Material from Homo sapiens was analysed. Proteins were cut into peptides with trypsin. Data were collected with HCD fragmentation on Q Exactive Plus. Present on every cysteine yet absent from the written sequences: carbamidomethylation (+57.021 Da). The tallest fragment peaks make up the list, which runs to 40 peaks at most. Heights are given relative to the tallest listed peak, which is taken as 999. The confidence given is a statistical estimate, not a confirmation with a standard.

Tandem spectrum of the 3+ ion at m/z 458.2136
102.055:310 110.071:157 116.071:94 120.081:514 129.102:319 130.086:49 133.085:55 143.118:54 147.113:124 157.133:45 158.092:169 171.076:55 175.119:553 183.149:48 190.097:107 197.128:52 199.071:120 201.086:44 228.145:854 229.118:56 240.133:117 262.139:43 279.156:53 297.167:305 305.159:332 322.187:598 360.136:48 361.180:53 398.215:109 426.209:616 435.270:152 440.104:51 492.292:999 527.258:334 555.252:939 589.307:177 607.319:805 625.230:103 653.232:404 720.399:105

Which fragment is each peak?
175.119 [y1] | 322.187 [y2] | 435.270 [y3] | 492.292 [y4] | 607.319 [y5] | 720.399 [y6] | 228.145 [b2] | 653.232 [b5] | 158.092 [y1-17] | 305.159 [y2-17] | 589.307 [y5-18] | 297.167 [b3-98] | 426.209 [b4-98] | 555.252 [b5-98] | 625.230 [a5] | 229.118 [internal LD] | 102.055 [immonium E] | 120.081 [immonium F]

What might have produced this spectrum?
RAS[Phospho]EELDGLFR [99%]

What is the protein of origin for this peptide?
Myocyte-specific enhancer factor 2D (MEF2D, Q14814), residues 119 to 129.

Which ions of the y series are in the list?
y1, y2, y3, y4, y5 and y6.